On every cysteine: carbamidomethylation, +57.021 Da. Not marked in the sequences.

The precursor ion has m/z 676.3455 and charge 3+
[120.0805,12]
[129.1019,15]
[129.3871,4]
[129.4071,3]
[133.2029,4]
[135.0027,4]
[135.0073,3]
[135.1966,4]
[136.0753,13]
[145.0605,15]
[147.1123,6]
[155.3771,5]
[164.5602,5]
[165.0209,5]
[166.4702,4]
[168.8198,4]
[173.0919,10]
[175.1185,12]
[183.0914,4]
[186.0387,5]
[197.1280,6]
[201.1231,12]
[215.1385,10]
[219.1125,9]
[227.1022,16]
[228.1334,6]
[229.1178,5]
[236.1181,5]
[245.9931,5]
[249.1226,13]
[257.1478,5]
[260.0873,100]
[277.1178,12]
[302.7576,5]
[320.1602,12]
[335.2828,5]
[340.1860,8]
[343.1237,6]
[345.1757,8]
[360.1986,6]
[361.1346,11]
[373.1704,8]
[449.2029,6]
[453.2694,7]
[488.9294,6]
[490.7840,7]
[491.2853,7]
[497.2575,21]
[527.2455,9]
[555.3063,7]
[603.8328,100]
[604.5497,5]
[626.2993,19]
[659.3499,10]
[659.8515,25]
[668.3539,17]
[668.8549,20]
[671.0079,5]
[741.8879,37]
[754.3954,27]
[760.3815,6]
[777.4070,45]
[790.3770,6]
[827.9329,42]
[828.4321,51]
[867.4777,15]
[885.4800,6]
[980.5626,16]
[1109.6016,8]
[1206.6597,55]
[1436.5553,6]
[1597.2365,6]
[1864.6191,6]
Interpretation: SGDLTAFEPELLKEHNAR (confidence 0.99)
Chemical formula: C88H139N25O30; Bond coverage: 15 of 17; Taxon: Escherichia coli; Residues the ladder does not order: S1-G2, N16-A17
Labelled peaks:
ion	m/z
y10++	603.8328
b3+	260.0873
y10+	1206.6597
y14++ isotope	828.4321
y13++	777.4070
y14++	827.9329
y12++	741.8879
y6+	754.3954
y4+	497.2575
y11++ isotope	668.8549
y5+	626.2993
y11++	668.3539
int(EP)	227.1022
y8+	980.5626
y7+	867.4777
b2+	145.0605
int(FE-CO)	249.1226
int(FE)	277.1178
int(DL-CO)	201.1231
y1+	175.1185
immonium F	120.0805
int(TAF)	320.1602
y11-H2O++	659.3499
int(TA)	173.0919
int(LT)	215.1385
int(AF)	219.1125
b6-H2O+	527.2455
b4+	373.1704
y9+	1109.6016
a4+	345.1757
int(PEL)	340.1860
int(PELL)	453.2694
y9++	555.3063
y8++ isotope	491.2853
y8++	490.7840
y3+	360.1986
int(LT-H2O)	197.1280
int(TAFE)	449.2029
int(DL)	229.1178

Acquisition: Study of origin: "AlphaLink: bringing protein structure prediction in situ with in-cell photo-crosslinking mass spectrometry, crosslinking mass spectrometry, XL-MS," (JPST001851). This one is from Escherichia coli. Sample conditions: run type: fraction series; strain: K12; material: cells; treatment: photo-leucine labelling and in-cell UV crosslinking; dose: 0.75 mM photo-leucine; time: 22 h growth; medium: M9 minimal medium with 0.2% glucose; extract: membrane fraction, crosslinked peptides enriched by SCX and SEC; fraction: SCX20_SEC10. Protein digestion was performed with trypsin. Tandem mass spectra were obtained on Orbitrap Fusion Lumos.